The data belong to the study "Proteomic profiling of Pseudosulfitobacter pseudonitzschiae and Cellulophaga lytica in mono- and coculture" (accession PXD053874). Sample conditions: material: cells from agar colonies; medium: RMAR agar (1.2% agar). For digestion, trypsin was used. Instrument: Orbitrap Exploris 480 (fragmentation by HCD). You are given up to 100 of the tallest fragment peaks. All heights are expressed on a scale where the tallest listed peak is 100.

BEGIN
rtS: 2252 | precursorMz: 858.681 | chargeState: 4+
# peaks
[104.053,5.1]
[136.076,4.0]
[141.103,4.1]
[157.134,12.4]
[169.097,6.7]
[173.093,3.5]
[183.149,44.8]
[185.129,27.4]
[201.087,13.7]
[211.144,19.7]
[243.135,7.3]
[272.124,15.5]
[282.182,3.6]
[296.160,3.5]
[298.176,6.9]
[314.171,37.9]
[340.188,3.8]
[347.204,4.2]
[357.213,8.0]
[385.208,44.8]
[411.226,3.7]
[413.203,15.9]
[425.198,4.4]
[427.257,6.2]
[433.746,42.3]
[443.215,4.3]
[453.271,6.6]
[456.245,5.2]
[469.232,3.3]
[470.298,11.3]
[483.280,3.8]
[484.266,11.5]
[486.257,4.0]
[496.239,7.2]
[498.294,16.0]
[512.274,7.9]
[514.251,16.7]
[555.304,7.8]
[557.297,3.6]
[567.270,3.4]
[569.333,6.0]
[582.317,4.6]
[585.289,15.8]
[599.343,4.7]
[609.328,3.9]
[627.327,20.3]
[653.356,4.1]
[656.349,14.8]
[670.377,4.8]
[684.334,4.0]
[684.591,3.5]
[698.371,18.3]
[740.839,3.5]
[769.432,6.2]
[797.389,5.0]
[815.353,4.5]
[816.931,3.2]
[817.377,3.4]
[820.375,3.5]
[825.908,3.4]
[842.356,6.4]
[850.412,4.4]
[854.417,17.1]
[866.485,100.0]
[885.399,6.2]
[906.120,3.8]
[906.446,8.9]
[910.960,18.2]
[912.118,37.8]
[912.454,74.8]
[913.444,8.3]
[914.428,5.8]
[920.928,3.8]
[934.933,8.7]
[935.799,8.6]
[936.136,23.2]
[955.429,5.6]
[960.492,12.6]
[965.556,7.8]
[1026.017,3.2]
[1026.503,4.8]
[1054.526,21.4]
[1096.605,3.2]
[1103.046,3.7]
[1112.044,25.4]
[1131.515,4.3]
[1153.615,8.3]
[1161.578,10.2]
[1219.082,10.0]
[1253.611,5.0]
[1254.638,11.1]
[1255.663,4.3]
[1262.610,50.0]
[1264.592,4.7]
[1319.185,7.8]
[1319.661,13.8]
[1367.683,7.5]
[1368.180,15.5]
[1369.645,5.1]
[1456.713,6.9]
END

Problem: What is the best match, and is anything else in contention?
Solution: LAEALEAPISDVDGMVIGGHSDTGMVPLTAHATR [99%]

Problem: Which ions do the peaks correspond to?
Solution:
mz,ion
104.05,Imm-M
141.10,int. AP-CO
157.13,a2
169.10,int. AP
173.09,int. TA
183.15,int. PI-CO
185.13,b2
201.09,int. AE
211.14,int. PI
243.14,int. LE
272.12,int. AEA
282.18,int. API
296.16,b3-H2O
298.18,int. PIS
314.17,b3
347.20,y3
357.21,a4
385.21,b4
411.23,int. LEAP
413.20,int. PISD
433.75,y8++
443.22,int. EALE
470.30,a5
483.28,y9++
484.27,y4
498.29,b5
512.27,int. PISDV
555.30,y5
599.34,a6
609.33,b6-H2O
627.33,b6
656.35,y6
670.38,a7
684.33,y20+++
698.37,b7
769.43,y7
797.39,y15++
825.91,y16++
854.42,y17++
866.49,y8
910.96,y18++
912.12,y27+++
912.45,y27+++ isotope
935.80,y28+++
936.14,y28+++ isotope
960.49,y19++
965.56,y9
1026.02,y20++
1054.53,y21++
1096.61,y10
1103.05,y22-H2O++
1112.04,y22++
1153.62,y11
1161.58,y23++
1219.08,y24++
1253.61,y25-H2O++
1262.61,y25++
1367.68,y27++
1368.18,y27++ isotope
1456.71,y14

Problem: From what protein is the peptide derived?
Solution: Malate dehydrogenase (mdh, F0RGC3, Cellulophaga lytica), residues 156 to 189.

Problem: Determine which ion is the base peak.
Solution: The peak at m/z 866.485 belongs to y8, i.e. the last 8 residues (PLTAHATR), charge 1+.

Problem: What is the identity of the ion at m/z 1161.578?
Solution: m/z 1161.578 is identified as y23++, representing the last 23 residues (VDGMVIGGHSDTGMVPLTAHATR), charge 2+.